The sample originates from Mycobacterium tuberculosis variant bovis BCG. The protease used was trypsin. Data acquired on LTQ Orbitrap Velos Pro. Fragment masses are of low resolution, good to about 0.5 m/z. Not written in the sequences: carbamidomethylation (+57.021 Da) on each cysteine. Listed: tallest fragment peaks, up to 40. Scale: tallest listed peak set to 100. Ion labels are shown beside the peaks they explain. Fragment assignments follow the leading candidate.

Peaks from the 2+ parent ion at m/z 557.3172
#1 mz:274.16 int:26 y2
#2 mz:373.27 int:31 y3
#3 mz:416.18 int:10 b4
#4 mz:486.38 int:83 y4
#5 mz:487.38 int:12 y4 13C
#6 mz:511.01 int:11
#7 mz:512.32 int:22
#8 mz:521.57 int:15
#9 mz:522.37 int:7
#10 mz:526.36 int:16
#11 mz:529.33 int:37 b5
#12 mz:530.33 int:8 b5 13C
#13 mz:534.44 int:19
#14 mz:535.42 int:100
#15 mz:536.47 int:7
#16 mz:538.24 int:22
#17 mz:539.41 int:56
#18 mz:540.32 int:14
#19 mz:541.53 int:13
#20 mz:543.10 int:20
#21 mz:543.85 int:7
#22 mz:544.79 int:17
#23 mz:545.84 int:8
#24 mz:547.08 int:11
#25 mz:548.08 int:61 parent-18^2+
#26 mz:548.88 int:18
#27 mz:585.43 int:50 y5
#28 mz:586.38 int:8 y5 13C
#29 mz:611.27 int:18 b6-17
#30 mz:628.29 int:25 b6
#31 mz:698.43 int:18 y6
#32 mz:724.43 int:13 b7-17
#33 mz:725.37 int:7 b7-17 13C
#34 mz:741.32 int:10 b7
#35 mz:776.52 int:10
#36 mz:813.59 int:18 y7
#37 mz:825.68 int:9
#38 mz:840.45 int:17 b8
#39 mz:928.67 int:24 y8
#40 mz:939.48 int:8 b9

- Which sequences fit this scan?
  ANDDLVLVVR (0.99)

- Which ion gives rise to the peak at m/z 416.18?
  m/z: 416.18 | Ion: b4 | Description: the first 4 residues (ANDD), charge 1+

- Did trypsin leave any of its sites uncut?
  There are none.

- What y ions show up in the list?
  y2, y3, y4, y5, y6, y7 and y8.

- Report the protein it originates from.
  Probable arabinosyltransferase C (embC, P9WNL5), residues 126 to 135.